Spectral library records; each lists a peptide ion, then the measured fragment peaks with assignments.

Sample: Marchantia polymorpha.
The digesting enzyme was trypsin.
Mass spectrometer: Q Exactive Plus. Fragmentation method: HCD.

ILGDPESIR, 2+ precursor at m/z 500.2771
120.081 ... 999
129.102 ... 77
130.086 ... 31
136.075 ... 281
147.112 ... 67
159.112 ... 30
173.128 ... 92
175.118 ... 136 <y1>
191.117 ... 199
199.180 ... 514 <a2>
201.123 ... 36
217.098 ... 60
219.112 ... 58
227.174 ... 156 <b2>
233.164 ... 41
235.107 ... 100
249.159 ... 164
263.102 ... 116
286.139 ... 40 <internal LGD>
294.180 ... 32
301.167 ... 48 <y5++>
345.212 ... 156
375.233 ... 47 <y3>
535.295 ... 35
536.297 ... 36
579.318 ... 34
601.328 ... 743 <y5>
664.340 ... 39
665.340 ... 61
666.345 ... 68
716.355 ... 33 <y6>
724.348 ... 185
737.381 ... 122
738.369 ... 32
773.376 ... 479 <y7>
779.366 ... 78
780.368 ... 240
837.431 ... 47
851.405 ... 143
886.461 ... 185 <y8>
Est. probability: 99%

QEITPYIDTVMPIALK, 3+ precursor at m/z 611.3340
101.071 ... 169 <a1>
104.053 ... 125 <immonium M>
134.045 ... 123
136.075 ... 605 <immonium Y>
147.112 ... 205 <y1>
157.133 ... 171 <internal IA-CO>
173.128 ... 160 <internal TV-CO>
185.128 ... 154 <internal IA>
201.123 ... 132 <internal TV>
215.139 ... 145 <internal IT>
229.118 ... 187 <internal ID>
233.128 ... 224 <internal PY-CO>
243.134 ... 141 <internal EI>
247.128 ... 186
258.108 ... 160 <b2>
261.123 ... 154 <internal PY>
282.180 ... 308 <internal PIA>
298.139 ... 125
300.155 ... 266
331.233 ... 245 <y3>
355.069 ... 222
356.069 ... 275
371.194 ... 161 <b3>
385.246 ... 135
395.265 ... 145 <internal PIAL>
413.219 ... 145 <internal MPIA>
454.228 ... 186 <b4-H2O>
455.212 ... 269 <b4-NH3>
472.239 ... 326 <b4>
489.234 ... 237 <internal PYID>
541.370 ... 999 <y5>
569.292 ... 151 <b5>
672.410 ... 819 <y6>
684.425 ... 184
714.343 ... 276 <b6-H2O>
732.354 ... 601 <b6>
771.479 ... 323 <y7>
872.525 ... 220 <y8>
969.539 ... 183 <y9-H2O>
987.552 ... 437 <y9>
Est. probability: 99%

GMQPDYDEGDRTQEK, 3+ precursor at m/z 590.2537
101.071 ... 806 <immonium Q>
104.053 ... 215 <immonium M>
113.071 ... 609
129.102 ... 211 <y1-H2O>
130.086 ... 95 <y1-NH3>
136.075 ... 124 <immonium Y>
145.097 ... 95
147.113 ... 166 <y1>
161.074 ... 443 <a2>
175.119 ... 125
185.092 ... 101 <internal PD-CO>
189.069 ... 283 <b2>
213.087 ... 216 <internal PD>
243.109 ... 86
244.165 ... 90
246.090 ... 142
251.102 ... 87
288.202 ... 87
289.205 ... 95
317.128 ... 91 <b3>
374.148 ... 292
481.729 ... 148 <y8++>
491.176 ... 107 <internal PDYD>
521.562 ... 278
539.242 ... 125 <y9++>
561.273 ... 304
620.774 ... 295 <y10++>
661.363 ... 97 <y5>
678.287 ... 225 <y11++>
692.313 ... 601
717.805 ... 132 <y12-H2O++>
726.814 ... 999 <y12++>
781.839 ... 157 <y13-H2O++>
782.332 ... 277 <y13-NH3++>
805.396 ... 257
833.409 ... 132 <y7>
933.455 ... 100
962.449 ... 129 <y8>
1077.475 ... 105 <y9>
1355.576 ... 90 <y11>
Est. probability: 99%

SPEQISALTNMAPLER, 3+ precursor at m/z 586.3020
104.053 ... 241 <immonium M>
120.081 ... 43
129.102 ... 80
157.097 ... 39 <a2>
171.149 ... 75
175.119 ... 159 <y1>
185.091 ... 42 <b2>
187.107 ... 53
198.087 ... 34 <internal TN-H2O>
211.144 ... 32 <internal PL>
216.098 ... 89 <internal TN>
242.186 ... 68
246.090 ... 32 <internal NM>
257.652 ... 219 <y4++>
304.162 ... 37 <y2>
355.160 ... 96 <internal PEQ>
417.245 ... 74 <y3>
442.192 ... 91 <b4>
455.236 ... 70
468.245 ... 41 <internal PEQI>
497.271 ... 67 <y4-NH3>
512.260 ... 33
514.298 ... 999 <y4>
555.276 ... 106 <b5>
642.306 ... 33 <b6>
695.335 ... 113 <b7-H2O>
713.344 ... 138 <b7>
716.375 ... 180 <y6>
789.446 ... 38
808.417 ... 36 <b8-H2O>
813.394 ... 31 <y7-NH3>
826.429 ... 87 <b8>
830.418 ... 171 <y7>
902.528 ... 76
909.463 ... 80 <b9-H2O>
931.462 ... 54 <y8>
973.524 ... 51
1023.512 ... 50 <b10-H2O>
1041.518 ... 49 <b10>
1067.534 ... 42
Est. probability: 99%

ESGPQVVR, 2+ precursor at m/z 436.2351
101.071 ... 145 <immonium Q>
102.055 ... 145 <a1>
115.086 ... 118
126.055 ... 131
127.087 ... 295 <internal GP-CO>
129.102 ... 461
147.112 ... 60
155.081 ... 253 <internal GP>
171.076 ... 235
172.107 ... 133
175.119 ... 620 <y1>
181.060 ... 255
189.087 ... 170 <a2>
199.071 ... 245 <b2-H2O>
210.086 ... 82
217.081 ... 71 <b2>
226.118 ... 276 <internal PQ>
228.171 ... 138
257.160 ... 50 <y2-NH3>
274.187 ... 879 <y2>
283.140 ... 214 <internal GPQ>
291.173 ... 421 <y5-NH3++>
299.686 ... 999 <y5++>
299.721 ... 50
319.684 ... 213 <y6-NH3++>
325.149 ... 61
328.198 ... 265 <y6++>
352.161 ... 54
353.144 ... 62 <b4-H2O>
370.171 ... 278 <internal SGPQ>
373.255 ... 878 <y3>
409.709 ... 50
463.193 ... 77
481.205 ... 162 <b5-H2O>
484.287 ... 394 <y4-NH3>
501.313 ... 542 <y4>
580.272 ... 64 <b6-H2O>
598.367 ... 357 <y5>
655.386 ... 529 <y6>
742.417 ... 141 <y7>
Est. probability: 99%

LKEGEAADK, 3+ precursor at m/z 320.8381
102.055 ... 107 <immonium E>
119.049 ... 65
120.081 ... 78
129.102 ... 759 <y1-H2O>
130.086 ... 202 <y1-NH3>
136.076 ... 999
147.044 ... 88
147.113 ... 350 <y1>
152.071 ... 70
169.061 ... 42
175.119 ... 129
187.072 ... 53
193.097 ... 57
221.092 ... 120
226.119 ... 66
240.133 ... 53
244.129 ... 46 <y2-H2O>
244.166 ... 42
262.140 ... 256 <y2>
265.154 ... 73
268.629 ... 44
289.639 ... 71
290.136 ... 43
298.645 ... 52
311.653 ... 72
312.130 ... 43
333.177 ... 249 <y3>
348.188 ... 92
349.182 ... 106
404.214 ... 209 <y4>
406.693 ... 48
415.206 ... 77 <y8-H2O++>
415.700 ... 121 <y8-NH3++>
420.220 ... 182
424.211 ... 153 <y8++>
477.241 ... 727
527.245 ... 119
590.277 ... 76 <y6>
701.304 ... 56 <y7-H2O>
719.321 ... 115 <y7>
Est. probability: 99%